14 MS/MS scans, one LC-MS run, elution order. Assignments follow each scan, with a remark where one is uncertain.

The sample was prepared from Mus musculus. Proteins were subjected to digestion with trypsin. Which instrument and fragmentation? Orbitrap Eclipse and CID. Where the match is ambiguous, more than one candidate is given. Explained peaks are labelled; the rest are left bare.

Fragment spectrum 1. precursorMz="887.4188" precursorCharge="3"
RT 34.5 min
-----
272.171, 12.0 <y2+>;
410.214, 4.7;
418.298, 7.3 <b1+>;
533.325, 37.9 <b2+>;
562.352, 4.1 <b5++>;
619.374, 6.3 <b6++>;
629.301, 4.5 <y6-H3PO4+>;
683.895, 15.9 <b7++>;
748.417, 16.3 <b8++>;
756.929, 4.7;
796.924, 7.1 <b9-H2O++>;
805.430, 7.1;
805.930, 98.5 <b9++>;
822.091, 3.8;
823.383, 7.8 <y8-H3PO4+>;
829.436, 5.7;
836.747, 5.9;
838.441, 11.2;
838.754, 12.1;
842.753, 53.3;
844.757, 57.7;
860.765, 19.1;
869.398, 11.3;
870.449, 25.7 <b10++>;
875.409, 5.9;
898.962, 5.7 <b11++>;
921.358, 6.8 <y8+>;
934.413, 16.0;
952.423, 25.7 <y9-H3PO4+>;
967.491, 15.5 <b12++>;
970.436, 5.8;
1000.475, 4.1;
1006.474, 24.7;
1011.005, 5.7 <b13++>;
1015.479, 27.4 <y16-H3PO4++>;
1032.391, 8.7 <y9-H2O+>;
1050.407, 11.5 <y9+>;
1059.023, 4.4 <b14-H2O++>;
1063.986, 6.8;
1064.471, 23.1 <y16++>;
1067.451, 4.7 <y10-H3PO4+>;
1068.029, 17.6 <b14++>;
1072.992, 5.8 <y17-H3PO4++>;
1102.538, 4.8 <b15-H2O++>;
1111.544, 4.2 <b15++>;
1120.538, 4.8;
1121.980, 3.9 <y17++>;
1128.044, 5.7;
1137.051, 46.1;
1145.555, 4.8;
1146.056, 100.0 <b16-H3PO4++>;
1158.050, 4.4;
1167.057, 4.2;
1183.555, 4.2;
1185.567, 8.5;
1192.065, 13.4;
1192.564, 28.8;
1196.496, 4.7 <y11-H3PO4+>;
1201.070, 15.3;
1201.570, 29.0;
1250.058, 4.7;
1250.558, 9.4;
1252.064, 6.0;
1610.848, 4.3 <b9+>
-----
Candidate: (+304.21)-IDASK(+304.21)NEEDEGHSNSS(+79.97)PR
Chance of being right: 90%
Lower-ranked matches: (+304.21)-IDASK(+304.21)NEEDEGHSNS(+79.97)SPR - 5%
These differ only in where the modification sits.
Mods: a TMTpro tag on the N-terminus, a TMTpro tag on K5 and phosphorylation on S16; Theoretical neutral mass: 2659.2372 Da; Explained intensity: 54%; Source protein: Heterogeneous nuclear ribonucleoprotein D0 (Hnrnpd, Q60668)

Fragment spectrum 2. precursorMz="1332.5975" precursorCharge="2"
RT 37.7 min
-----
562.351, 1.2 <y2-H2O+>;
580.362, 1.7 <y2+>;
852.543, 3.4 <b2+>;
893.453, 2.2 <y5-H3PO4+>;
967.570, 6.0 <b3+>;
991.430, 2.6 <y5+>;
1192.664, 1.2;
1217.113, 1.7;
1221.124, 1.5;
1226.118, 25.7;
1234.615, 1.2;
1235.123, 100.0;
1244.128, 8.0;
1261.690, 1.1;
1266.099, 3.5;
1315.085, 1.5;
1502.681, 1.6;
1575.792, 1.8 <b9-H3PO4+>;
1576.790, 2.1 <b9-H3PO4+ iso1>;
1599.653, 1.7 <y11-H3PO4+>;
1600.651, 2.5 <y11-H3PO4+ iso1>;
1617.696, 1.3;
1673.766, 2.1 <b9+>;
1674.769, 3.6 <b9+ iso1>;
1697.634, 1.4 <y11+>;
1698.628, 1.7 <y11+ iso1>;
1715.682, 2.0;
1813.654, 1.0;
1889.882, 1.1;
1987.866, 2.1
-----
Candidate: (+304.21)-K(+304.21)DDS(+79.97)HSAEDS(+79.97)EDEK(+304.21)
Chance of being right: 50%
Lower-ranked matches: (+304.21)-K(+304.21)DDSHS(+79.97)AEDS(+79.97)EDEK(+304.21) - 40%
These differ only in where the modification sits.
Source protein: Nuclear ubiquitous casein and cyclin-dependent kinase substrate 1 (Nucks1, Q80XU3)

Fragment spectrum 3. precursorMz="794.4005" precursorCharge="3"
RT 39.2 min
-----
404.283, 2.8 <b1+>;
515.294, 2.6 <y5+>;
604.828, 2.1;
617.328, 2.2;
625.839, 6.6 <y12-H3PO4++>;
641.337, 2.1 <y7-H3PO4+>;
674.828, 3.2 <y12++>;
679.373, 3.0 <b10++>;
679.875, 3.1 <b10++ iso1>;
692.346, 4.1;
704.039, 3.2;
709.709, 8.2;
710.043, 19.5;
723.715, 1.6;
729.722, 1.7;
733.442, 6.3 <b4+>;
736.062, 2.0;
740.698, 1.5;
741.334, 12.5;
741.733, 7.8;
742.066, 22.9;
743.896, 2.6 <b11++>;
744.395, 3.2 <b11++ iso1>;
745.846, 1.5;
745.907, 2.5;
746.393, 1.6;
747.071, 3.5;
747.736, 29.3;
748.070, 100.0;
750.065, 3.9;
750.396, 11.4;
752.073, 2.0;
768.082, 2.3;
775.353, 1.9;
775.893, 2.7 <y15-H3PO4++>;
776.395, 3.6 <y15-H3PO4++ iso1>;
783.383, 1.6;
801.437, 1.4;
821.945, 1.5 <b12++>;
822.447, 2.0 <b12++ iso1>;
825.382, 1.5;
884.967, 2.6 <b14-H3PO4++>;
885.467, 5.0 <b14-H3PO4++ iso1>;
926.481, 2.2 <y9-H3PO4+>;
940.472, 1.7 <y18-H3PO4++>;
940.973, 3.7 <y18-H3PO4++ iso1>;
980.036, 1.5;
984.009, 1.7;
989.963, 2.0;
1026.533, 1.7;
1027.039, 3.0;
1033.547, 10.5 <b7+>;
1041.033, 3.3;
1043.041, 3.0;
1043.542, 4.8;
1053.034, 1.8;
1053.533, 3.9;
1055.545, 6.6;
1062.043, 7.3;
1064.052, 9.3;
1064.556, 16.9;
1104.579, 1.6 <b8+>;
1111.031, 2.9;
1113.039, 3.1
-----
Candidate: (+304.21)-VSLENGEAPRERGS(+79.97)PVSGR
Chance of being right: 90%
Mods: a TMTpro tag on the N-terminus and phosphorylation on S14; Theoretical neutral mass: 2380.1821 Da; Explained intensity: 18%; Source protein: Brefeldin A-inhibited guanine nucleotide-exchange protein 2 (Arfgef2, A2A5R2)

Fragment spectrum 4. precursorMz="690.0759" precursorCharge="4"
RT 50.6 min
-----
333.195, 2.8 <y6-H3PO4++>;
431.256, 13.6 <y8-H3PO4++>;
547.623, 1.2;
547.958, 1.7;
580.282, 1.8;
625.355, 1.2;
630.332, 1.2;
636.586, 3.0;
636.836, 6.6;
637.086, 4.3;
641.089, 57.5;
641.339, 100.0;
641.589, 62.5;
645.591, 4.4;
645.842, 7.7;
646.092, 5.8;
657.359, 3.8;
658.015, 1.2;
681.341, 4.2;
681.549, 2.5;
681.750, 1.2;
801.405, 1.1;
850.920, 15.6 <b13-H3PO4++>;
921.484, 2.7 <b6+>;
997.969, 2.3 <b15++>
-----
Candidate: (+304.21)-TSLAEDSC(+57.02)LGRHS(+79.97)PVPRPAS(+79.97)R
Chance of being right: 40%
Lower-ranked matches: (+304.21)-TSLAEDS(+79.97)C(+57.02)LGRHSPVPRPAS(+79.97)R - 10%
These differ only in where the modification sits.

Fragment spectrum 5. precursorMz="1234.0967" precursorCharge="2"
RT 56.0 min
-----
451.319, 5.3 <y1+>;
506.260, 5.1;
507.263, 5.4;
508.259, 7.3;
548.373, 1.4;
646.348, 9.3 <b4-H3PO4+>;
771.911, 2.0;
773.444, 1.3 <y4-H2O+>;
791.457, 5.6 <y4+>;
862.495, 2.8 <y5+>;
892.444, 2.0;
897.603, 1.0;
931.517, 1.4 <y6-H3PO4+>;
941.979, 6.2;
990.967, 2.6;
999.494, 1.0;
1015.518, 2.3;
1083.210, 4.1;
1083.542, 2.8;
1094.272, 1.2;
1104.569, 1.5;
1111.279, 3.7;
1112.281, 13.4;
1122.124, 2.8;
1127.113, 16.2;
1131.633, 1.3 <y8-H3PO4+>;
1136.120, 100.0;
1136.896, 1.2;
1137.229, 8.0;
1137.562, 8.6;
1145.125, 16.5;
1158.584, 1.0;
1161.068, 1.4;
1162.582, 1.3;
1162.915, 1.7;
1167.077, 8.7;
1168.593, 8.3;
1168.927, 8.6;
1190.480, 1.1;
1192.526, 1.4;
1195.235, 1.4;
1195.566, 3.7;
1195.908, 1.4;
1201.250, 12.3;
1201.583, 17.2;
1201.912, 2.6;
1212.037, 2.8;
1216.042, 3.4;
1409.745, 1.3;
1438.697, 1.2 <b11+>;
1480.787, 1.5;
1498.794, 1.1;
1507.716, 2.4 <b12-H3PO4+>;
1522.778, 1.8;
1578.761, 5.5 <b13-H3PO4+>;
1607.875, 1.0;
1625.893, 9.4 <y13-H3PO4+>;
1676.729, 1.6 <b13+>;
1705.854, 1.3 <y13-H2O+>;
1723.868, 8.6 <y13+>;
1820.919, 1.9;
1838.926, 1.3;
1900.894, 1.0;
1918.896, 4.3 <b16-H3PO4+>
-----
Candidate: (+304.21)-NTGS(+79.97)PGPSRSLS(+79.97)APQDK(+304.21)
Chance of being right: 85%
Mods: a TMTpro tag on the N-terminus, phosphorylation on S4, phosphorylation on S12 and a TMTpro tag on K17; Theoretical neutral mass: 2466.1802 Da; Explained intensity: 17%; Source protein: Receptor-interacting serine/threonine-protein kinase 2 (Ripk2, P58801)

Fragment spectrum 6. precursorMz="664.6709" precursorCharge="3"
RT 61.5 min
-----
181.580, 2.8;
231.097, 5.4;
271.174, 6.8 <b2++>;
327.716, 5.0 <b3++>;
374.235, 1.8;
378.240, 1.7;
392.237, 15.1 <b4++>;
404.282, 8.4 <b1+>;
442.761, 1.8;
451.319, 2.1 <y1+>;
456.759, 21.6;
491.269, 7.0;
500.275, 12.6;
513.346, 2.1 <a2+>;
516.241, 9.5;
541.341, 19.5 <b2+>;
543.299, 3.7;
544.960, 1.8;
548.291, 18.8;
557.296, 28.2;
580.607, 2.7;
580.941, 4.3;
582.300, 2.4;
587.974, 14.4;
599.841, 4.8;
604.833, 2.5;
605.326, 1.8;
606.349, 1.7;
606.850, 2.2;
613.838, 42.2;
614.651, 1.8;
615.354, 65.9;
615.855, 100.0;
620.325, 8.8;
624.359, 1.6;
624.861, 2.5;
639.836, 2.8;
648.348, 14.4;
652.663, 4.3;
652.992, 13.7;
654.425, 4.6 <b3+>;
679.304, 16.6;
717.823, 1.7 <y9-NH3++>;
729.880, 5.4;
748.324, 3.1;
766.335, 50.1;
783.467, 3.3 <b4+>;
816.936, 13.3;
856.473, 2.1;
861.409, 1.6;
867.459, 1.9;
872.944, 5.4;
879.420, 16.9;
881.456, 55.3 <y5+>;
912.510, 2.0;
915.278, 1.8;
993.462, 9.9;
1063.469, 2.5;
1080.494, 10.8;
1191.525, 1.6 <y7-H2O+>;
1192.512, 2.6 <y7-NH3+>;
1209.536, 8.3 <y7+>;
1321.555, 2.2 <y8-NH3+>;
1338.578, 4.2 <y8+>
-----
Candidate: (+304.21)-VHIEFT(+79.97)EGEDK(+304.21)
Chance of being right: 98%
Mods: a TMTpro tag on the N-terminus, phosphorylation on T6 and a TMTpro tag on K11; Theoretical neutral mass: 1990.9898 Da; Explained intensity: 20%; Source protein: Vigilin (Hdlbp, Q8VDJ3)

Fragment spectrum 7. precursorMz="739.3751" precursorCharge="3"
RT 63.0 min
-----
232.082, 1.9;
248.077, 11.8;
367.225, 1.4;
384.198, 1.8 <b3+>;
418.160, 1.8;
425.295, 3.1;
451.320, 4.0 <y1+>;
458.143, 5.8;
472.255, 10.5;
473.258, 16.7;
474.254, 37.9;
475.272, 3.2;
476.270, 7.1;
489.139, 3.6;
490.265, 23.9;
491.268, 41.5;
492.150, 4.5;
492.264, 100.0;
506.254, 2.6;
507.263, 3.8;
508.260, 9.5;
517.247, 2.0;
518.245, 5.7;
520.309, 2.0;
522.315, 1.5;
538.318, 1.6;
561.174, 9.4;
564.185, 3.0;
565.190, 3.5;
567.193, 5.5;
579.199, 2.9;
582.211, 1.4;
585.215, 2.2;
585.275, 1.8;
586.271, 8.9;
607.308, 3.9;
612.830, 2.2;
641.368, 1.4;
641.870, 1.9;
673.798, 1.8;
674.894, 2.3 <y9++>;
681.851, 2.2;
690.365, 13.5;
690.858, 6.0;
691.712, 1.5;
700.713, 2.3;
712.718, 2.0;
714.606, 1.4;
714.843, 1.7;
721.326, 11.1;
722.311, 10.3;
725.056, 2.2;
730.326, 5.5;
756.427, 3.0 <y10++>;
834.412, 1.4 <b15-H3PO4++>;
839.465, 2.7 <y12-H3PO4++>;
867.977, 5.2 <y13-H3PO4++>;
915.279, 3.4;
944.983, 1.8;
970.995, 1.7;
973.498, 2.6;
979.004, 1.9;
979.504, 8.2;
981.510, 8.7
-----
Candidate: (+42.01)-ANRGPS(+79.97)YGLSREVQQK(+304.21)
Chance of being right: 90%
Mods: acetylation on the N-terminus, phosphorylation on S6 and a TMTpro tag on K16; Theoretical neutral mass: 2215.1071 Da; Explained intensity: 4%; Source protein: Transgelin-2 (Tagln2, Q9WVA4)

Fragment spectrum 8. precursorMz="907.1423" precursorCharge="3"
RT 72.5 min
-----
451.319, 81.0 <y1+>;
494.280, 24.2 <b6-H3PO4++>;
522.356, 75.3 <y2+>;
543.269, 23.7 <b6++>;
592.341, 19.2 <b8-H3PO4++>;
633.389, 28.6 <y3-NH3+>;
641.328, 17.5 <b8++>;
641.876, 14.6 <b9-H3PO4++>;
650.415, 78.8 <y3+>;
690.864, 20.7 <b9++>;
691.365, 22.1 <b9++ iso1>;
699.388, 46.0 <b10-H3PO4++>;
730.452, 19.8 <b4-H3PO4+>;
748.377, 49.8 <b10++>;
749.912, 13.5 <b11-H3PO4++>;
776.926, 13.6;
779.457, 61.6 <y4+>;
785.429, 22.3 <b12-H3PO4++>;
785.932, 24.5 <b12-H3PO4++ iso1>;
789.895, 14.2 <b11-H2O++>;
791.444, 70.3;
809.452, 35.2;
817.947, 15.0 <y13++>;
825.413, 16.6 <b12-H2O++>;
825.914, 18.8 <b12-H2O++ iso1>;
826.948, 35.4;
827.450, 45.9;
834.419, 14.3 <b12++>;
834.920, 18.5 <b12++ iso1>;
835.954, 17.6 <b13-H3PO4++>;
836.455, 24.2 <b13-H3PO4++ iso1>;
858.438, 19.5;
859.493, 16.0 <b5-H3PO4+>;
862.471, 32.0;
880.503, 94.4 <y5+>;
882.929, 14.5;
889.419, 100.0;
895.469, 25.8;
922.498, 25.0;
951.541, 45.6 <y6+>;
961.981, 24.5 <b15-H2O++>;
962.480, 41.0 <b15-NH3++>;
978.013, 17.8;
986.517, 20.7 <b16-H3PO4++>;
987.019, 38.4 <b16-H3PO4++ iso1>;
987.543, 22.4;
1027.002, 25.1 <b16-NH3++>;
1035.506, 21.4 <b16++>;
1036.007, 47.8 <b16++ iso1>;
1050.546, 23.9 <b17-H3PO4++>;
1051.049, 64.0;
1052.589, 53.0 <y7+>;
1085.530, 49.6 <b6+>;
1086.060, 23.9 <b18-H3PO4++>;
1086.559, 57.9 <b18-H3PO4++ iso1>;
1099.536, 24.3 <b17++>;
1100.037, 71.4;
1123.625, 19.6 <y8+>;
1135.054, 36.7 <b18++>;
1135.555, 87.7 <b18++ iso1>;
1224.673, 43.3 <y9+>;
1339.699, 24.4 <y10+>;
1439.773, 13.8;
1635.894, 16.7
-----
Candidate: (+304.21)-RSLS(+79.97)EQPVVDTATATEQAK(+304.21)
Chance of being right: 50%
Lower-ranked matches: (+304.21)-RS(+79.97)LSEQPVVDTATATEQAK(+304.21) - 45%
These differ only in where the modification sits.
Source protein: Negative elongation factor E (Nelfe, P19426)

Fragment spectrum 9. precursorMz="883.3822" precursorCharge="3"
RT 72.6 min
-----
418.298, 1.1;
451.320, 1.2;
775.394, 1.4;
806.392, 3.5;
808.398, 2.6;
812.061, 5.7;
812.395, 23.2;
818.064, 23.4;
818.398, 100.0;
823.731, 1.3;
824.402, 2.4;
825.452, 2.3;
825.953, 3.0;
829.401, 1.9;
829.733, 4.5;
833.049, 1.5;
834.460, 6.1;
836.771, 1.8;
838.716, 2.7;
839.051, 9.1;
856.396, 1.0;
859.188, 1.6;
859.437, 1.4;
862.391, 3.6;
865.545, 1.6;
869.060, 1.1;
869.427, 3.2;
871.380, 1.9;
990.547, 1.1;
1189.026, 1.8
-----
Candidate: unidentified

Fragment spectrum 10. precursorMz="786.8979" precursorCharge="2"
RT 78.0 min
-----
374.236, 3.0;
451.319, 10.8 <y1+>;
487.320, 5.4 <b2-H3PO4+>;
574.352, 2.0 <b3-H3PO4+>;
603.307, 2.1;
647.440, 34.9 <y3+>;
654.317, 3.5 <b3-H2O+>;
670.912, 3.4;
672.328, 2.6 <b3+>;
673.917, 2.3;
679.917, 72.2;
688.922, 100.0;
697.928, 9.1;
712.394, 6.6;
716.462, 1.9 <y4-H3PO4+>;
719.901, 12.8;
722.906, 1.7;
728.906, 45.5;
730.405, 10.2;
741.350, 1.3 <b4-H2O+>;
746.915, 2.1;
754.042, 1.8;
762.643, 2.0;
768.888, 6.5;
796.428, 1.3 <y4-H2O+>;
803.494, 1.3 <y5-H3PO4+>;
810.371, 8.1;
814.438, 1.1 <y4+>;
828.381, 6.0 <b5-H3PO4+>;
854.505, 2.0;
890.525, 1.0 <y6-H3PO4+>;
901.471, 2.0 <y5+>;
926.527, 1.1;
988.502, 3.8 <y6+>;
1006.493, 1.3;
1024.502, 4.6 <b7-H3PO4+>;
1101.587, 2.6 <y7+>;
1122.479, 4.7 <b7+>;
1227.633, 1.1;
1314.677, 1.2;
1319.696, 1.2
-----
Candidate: (+304.21)-S(+79.97)LSSS(+79.97)PVK(+304.21)
Chance of being right: 99%
Mods: a TMTpro tag on the N-terminus, phosphorylation on S1, phosphorylation on S5 and a TMTpro tag on K8; Theoretical neutral mass: 1571.7858 Da; Explained intensity: 23%; Source protein: Cdc42 effector protein 4 (Cdc42ep4, Q9JM96)

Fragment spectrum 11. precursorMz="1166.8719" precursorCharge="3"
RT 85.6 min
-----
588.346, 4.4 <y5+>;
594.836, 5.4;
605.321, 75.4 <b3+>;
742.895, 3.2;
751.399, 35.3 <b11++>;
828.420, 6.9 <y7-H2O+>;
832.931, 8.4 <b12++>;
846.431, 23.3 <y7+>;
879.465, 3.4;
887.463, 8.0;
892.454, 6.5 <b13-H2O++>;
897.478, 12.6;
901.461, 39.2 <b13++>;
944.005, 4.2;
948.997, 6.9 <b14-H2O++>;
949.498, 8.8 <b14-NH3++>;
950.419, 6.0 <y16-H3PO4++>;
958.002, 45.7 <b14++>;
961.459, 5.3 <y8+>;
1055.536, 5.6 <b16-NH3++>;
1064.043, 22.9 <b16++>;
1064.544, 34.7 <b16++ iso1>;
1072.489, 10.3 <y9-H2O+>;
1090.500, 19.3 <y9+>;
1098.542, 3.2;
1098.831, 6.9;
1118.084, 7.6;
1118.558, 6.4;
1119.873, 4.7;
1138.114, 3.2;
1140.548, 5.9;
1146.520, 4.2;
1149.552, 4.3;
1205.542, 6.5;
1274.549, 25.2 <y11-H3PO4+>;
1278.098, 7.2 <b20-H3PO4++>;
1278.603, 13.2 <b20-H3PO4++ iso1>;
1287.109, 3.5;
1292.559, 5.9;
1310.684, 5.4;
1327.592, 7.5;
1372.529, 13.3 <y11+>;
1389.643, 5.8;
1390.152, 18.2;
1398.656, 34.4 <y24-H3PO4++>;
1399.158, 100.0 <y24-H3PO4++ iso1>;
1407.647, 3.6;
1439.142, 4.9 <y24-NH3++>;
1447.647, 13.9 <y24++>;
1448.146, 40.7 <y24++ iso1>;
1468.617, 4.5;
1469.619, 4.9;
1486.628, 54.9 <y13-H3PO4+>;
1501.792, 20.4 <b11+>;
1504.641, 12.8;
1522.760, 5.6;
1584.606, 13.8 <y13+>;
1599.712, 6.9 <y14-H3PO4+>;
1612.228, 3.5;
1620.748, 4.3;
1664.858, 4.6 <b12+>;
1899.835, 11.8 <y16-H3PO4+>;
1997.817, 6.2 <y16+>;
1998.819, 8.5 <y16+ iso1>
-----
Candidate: (+304.21)-GQDPSRVTLQDYHLPDS(+79.97)DEDEETAIQR
Chance of being right: 90%
Mods: a TMTpro tag on the N-terminus and phosphorylation on S17; Theoretical neutral mass: 3497.5909 Da; Explained intensity: 81%; Source protein: Abscission/NoCut checkpoint regulator (Zfyve19, Q9DAZ9)

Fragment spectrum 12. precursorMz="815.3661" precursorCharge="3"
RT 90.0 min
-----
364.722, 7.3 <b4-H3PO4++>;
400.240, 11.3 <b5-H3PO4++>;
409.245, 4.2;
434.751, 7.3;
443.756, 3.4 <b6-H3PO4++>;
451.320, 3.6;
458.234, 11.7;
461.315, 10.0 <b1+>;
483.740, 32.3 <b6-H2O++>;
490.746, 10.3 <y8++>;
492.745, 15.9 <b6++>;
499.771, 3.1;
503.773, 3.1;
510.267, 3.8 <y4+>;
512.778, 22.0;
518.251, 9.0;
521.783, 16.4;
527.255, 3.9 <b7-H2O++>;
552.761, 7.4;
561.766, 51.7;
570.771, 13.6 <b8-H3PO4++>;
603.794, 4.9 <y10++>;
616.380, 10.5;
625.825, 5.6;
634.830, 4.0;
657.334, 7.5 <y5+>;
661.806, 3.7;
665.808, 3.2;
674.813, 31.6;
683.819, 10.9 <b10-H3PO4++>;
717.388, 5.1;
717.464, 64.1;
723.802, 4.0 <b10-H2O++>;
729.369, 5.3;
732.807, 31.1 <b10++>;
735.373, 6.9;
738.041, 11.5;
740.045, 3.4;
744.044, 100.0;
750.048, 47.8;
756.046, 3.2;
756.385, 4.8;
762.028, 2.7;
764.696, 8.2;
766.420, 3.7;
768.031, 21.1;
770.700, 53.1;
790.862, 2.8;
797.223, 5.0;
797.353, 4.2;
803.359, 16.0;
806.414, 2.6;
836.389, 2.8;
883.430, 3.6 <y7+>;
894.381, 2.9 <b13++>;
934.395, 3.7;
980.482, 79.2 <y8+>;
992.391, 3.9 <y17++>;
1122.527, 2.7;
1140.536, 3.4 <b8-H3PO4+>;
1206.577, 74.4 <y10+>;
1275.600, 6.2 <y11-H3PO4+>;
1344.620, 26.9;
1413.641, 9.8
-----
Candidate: (+304.21)-RPTS(+79.97)ASSS(+79.97)PEPPEFSTFR
Chance of being right: 45%
Lower-ranked matches: (+304.21)-RPTS(+79.97)ASS(+79.97)SPEPPEFSTFR - 25%; (+304.21)-RPT(+79.97)SASSS(+79.97)PEPPEFSTFR - 10%; (+304.21)-RPT(+79.97)SASS(+79.97)SPEPPEFSTFR - 5%
These differ only in where the modification sits.

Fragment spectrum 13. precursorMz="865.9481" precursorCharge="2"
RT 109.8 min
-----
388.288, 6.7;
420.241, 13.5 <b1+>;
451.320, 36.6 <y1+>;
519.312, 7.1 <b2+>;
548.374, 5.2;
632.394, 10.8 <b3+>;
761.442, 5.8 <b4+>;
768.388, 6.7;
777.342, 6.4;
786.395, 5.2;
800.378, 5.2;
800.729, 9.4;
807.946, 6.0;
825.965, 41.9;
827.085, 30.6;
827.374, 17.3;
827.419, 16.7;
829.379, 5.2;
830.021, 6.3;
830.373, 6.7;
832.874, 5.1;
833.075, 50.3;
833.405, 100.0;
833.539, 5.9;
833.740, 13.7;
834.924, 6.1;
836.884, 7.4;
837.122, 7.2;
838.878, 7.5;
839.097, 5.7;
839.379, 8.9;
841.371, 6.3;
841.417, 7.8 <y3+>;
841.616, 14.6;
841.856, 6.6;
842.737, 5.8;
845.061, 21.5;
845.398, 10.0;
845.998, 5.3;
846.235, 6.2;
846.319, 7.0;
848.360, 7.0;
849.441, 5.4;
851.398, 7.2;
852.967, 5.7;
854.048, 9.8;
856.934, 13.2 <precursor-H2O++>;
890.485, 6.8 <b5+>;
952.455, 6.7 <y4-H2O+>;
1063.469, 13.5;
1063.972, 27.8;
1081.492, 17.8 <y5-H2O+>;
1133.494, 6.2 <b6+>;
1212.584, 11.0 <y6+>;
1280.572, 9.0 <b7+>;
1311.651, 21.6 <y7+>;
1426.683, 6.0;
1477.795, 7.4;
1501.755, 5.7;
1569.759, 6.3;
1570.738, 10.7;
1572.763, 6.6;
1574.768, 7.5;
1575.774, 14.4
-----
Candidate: (+304.21)-DVIEEY(+79.97)FK(+304.21)
Chance of being right: 99%
Mods: a TMTpro tag on the N-terminus, phosphorylation on Y6 and a TMTpro tag on K8; Theoretical neutral mass: 1729.8825 Da; Explained intensity: 22%; Source protein: Small ribosomal subunit protein eS12 (Rps12, P63323)

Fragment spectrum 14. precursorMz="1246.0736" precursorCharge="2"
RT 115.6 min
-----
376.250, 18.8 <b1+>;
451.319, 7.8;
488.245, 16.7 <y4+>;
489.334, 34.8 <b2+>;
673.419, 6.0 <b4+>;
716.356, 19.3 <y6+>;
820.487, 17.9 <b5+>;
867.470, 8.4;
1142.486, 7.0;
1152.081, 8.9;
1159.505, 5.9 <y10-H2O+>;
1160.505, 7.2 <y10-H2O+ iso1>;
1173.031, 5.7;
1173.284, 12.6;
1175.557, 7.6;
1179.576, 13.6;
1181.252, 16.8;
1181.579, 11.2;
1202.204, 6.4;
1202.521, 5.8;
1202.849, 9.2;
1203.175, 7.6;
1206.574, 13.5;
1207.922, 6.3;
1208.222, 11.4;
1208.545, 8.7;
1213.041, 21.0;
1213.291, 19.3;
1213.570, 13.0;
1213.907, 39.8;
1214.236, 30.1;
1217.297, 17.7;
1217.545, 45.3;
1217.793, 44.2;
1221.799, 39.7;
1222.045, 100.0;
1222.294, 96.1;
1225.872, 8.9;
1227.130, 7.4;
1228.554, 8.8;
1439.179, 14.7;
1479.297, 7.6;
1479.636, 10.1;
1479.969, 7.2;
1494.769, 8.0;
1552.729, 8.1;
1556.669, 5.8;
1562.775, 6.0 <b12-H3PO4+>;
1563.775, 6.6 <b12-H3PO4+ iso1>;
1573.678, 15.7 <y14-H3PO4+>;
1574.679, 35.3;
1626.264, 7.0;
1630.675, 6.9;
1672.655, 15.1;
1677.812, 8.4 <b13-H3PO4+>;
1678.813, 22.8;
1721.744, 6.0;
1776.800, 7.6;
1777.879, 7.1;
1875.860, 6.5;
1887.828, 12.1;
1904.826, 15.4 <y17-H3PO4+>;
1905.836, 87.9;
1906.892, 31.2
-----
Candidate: (+304.21)-ALPSFPTS(+79.97)EC(+57.02)VSDVEPDTR
Chance of being right: 45%
Lower-ranked matches: (+304.21)-ALPSFPTSEC(+57.02)VS(+79.97)DVEPDTR - 25%; (+304.21)-ALPSFPT(+79.97)SEC(+57.02)VSDVEPDTR - 20%
These differ only in where the modification sits.
Source protein: ATP-dependent RNA helicase DDX54 (Ddx54, Q8K4L0)